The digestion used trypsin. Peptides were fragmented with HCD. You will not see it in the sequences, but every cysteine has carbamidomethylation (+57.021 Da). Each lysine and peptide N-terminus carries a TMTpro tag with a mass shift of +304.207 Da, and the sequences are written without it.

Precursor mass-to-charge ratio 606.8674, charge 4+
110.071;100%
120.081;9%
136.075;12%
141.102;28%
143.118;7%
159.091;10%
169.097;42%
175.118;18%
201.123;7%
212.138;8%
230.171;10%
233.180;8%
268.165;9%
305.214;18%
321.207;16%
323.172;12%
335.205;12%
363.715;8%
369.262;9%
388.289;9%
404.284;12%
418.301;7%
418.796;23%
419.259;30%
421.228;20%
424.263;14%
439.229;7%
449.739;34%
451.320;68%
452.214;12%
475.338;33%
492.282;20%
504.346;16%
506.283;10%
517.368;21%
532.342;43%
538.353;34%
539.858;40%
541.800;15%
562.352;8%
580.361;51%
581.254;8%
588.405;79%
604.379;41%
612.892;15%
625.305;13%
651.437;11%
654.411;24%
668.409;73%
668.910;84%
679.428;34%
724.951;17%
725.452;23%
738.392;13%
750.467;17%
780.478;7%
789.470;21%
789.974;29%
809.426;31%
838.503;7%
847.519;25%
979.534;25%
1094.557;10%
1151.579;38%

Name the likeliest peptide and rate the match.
{"KVIEEQLEPAVEK": "99%"}

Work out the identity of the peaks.
268.165 -> int PAV | 305.214 -> cleaved tag | 369.262 -> b1++ | 418.796 -> b2++ | 424.263 -> y5++ | 451.320 -> y1 | 475.338 -> b3++ | 539.858 -> b4++ | 562.352 -> y2-H2O | 580.361 -> y2 | 604.379 -> b5++ | 668.409 -> b6++ | 668.910 -> b6++ M+1 | 679.428 -> y3 | 724.951 -> b7++ | 725.452 -> b7++ M+1 | 738.392 -> y10++ | 750.467 -> y4 | 789.470 -> b8++ | 789.974 -> b8++ M+1 | 847.519 -> y5

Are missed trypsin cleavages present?
1; cleavage was missed after K1.

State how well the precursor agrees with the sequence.
Theoretical m/z 606.8687; mass error -2.1 ppm.

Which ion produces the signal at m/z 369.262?
That's b1++ at m/z 369.262, in other words the first residue (K), charge 2+.

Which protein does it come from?
Leucine-rich PPR motif-containing protein, mitochondrial (LRPPRC, P42704), residues 1224 to 1236.